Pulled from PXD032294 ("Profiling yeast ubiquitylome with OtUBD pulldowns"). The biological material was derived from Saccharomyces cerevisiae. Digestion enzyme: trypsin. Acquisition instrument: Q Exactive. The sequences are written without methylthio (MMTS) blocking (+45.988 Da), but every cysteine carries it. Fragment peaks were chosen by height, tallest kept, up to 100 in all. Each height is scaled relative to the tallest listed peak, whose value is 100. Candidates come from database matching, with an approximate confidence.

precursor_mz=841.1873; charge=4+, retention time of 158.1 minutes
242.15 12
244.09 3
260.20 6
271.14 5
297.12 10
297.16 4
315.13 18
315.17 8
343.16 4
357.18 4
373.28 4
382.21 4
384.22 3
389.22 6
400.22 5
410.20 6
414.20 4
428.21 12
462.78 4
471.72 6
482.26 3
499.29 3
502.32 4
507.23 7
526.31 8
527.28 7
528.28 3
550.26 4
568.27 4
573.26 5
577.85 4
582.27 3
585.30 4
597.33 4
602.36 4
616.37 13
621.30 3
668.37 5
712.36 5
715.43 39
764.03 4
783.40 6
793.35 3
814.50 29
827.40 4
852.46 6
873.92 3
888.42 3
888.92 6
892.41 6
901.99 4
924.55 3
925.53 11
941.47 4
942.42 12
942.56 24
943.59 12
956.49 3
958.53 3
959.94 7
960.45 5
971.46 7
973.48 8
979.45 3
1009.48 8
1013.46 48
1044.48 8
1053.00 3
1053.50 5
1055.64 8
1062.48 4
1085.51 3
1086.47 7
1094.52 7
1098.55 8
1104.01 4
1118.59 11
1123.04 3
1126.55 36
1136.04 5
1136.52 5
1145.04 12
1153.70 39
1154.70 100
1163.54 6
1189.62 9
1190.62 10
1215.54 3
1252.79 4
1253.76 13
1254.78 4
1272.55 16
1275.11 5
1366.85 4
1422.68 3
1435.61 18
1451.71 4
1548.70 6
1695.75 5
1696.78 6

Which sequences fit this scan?
RVGNVGEDDAIPEVSHAGDVSTTLQVVNELLK
ID confidence: confident, 99%

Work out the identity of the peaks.
260.20 (y2); 373.28 (y3); 502.32 (y4); 616.37 (y5); 715.43 (y6); 814.50 (y7); 942.56 (y8); 1055.64 (y9); 1118.59 (y21(2+)); 526.31 (b5); 827.40 (b8); 414.20 (b8(2+)); 942.42 (b9); 471.72 (b9(2+)); 1013.46 (b10); 507.23 (b10(2+)); 1126.55 (b11); 1451.71 (b14); 873.92 (b17(2+)); 1009.48 (b20(2+)); 1053.00 (b21(2+)); 924.55 (y8-18); 925.53 (y8-17); 462.78 (y8-18(2+)); 1044.48 (b21-17(2+)); 1094.52 (b22-18(2+)); 1145.04 (b23-18(2+)); 1098.55 (a11); 244.09 (internal AGD); 271.14 (internal VGN); 343.16 (internal VNE); 357.18 (internal NEL); 550.26 (internal PEVSH); 621.30 (internal PEVSHA); 1053.50 (b21(2+) 13C)

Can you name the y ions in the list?
y2, y3, y4, y5, y6, y7, y8, y9 and y21.

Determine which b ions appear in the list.
b5, b8, b9, b10, b11, b14, b17, b20 and b21.